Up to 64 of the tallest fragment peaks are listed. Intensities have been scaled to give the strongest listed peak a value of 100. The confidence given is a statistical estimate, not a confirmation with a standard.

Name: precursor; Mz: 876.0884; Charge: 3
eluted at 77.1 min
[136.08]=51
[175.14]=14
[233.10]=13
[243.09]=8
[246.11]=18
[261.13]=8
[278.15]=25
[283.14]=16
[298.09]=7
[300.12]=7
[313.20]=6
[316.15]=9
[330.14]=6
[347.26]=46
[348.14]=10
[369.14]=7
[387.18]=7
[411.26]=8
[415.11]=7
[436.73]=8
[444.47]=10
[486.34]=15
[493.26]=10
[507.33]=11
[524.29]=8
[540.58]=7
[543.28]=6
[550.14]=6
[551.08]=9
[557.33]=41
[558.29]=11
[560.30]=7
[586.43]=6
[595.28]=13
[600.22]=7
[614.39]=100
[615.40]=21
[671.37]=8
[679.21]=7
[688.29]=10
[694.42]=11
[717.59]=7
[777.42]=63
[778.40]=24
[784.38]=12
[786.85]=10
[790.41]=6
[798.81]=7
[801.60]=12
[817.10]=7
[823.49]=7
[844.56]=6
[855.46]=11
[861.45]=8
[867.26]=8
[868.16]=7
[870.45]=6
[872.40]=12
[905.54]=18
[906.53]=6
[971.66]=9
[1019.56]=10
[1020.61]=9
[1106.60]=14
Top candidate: YNPANGALAVEADAYSNQYGPITAR, very high
Modifications: none
Formula: C115H172N32O39
Error: -1.0 ppm
Intensity explained: 66%
Cleavages seen: 15 of 24
Measured neutral mass: 2625.243 Da
Fragment annotation: Imm-Y = 136.08 | y1 = 175.14 | y2 = 246.11 | b2-NH3 = 261.13 | b2 = 278.15 | y3-NH3 = 330.14 | y3 = 347.26 | b10^2+ = 486.34 | b5-NH3 = 543.28 | y5 = 557.33 | y5 M+1 = 558.29 | b5 = 560.30 | b12^2+ = 586.43 | b6-NH3 = 600.22 | y6 = 614.39 | y6 M+1 = 615.40 | b7 = 688.29 | y7 = 777.42 | y7 M+1 = 778.40 | b8-NH3 = 784.38 | b9-NH3 = 855.46 | b17^2+ = 861.45 | b9 = 872.40 | y8 = 905.54 | y8 M+1 = 906.53 | b10 = 971.66 | y9 = 1019.56 | y10 = 1106.60

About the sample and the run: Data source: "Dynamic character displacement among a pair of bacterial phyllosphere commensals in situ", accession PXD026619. The study covers Rhizobium sp. Leaf68 and Sphingomonas sp. Leaf257. enzyme=trypsin. Data were collected with HCD fragmentation on Orbitrap Fusion. Fragment tolerance: 0.5 m/z.